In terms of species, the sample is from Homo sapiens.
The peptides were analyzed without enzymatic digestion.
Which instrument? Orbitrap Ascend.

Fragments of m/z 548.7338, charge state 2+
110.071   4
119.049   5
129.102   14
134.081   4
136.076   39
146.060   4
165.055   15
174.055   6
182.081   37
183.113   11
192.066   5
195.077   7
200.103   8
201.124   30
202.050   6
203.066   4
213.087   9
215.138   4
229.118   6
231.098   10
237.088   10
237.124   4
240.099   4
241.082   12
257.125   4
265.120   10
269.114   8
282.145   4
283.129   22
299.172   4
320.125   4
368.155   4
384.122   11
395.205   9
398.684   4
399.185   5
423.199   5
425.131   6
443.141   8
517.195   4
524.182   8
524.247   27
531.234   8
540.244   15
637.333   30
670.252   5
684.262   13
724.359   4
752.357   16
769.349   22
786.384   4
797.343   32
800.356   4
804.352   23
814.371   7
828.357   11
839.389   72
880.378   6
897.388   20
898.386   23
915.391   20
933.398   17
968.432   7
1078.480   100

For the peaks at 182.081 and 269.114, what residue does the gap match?
The spacing comes out at 87.033. That corresponds to serine (S), residue mass 87.032.

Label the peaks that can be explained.
mz,ion
182.08,y1 +Y
269.11,y2 +S
804.35,y6
933.40,y7 +E
828.36,b6
915.39,b7 +S
897.39,b7-H2O
265.12,a2
800.36,a6
136.08,imm Y
898.39,b7-H2O 13C

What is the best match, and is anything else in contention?
  YEDRTYSY: probable, 95%

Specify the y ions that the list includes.
y1, y2, y6 and y7.

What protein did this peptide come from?
Mucin-5B (MUC5B, Q9HC84), residues 1263 to 1270.